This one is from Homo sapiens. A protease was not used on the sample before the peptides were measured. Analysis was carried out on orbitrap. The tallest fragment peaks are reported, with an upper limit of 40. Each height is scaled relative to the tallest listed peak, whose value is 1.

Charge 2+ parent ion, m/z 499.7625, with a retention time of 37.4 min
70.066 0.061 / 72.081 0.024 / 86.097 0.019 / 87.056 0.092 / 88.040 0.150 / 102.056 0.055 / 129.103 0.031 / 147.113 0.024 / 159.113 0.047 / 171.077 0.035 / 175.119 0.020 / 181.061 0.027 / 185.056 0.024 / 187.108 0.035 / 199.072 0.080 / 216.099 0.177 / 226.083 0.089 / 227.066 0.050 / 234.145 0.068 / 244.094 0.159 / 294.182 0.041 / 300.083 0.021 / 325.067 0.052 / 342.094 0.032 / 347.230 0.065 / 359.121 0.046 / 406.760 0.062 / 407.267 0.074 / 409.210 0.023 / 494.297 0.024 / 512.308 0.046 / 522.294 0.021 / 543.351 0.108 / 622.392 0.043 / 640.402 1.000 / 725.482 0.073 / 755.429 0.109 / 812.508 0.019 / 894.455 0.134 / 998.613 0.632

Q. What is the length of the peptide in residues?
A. Residue count: 9.

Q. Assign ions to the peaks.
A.
y(1)+ +K	147.113
y(2)+ +S	234.145
y(3)+ +I	347.230
y(5)+ +PV	543.351
y(6)+ +P	640.402
y(7)+ +D	755.429
b(2)+ +NE	244.094
b(3)+ +D	359.121
y(1)-H2O+	129.103
y(6)-H2O+	622.392
b(2)-H2O+	226.083
b(2)-NH3+	227.066
b(3)-NH3+	342.094
a(1)+	87.056
a(2)+	216.099
internal PPV	294.182
internal PPVI	407.267
internal DPPV	409.210
internal PPVIS	494.297
P immonium	70.066
V immonium	72.081
L/I immonium	86.097
D immonium	88.040
E immonium	102.056

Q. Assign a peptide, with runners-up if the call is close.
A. NEDPPVISK
Conf.: confident

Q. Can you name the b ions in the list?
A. b2 and b3.

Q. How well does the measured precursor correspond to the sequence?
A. The calculated m/z is 499.7613, so the error is +2.4 ppm.

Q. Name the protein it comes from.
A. Centrosome-associated protein 350 (CEP350, Q5VT06), residues 579 to 587.

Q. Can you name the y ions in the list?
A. y1, y2, y3, y5, y6 and y7.